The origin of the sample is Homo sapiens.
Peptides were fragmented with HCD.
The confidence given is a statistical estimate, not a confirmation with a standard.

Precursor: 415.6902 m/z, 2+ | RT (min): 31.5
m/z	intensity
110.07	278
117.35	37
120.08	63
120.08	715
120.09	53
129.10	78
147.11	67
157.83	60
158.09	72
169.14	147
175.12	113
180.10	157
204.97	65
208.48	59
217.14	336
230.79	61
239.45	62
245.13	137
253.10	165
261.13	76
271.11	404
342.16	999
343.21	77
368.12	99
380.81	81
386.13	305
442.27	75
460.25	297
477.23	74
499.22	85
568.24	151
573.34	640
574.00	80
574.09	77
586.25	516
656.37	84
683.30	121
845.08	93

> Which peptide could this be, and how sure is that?
  FPSIN[+0.9840]HD - 99%

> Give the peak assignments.
271.11 y2, 386.13 y3, 499.22 y4, 586.25 y5, 683.30 y6, 342.16 y6++, 245.13 b2, 253.10 y2-H2O, 368.12 y3-H2O, 568.24 y5-H2O, 217.14 a2, 110.07 immonium H, 120.08 immonium F

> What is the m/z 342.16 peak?
The peak at m/z 342.16 is the ion y6++, which here means the last 6 residues (PSINHD), charge 2+.

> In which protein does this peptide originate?
CTP synthase 1 (CTPS1, P17812), residues 585 to 591.

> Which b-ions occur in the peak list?
b2.

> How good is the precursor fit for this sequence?
The calculated value is m/z 415.6876, and the resulting error is +6.3 ppm.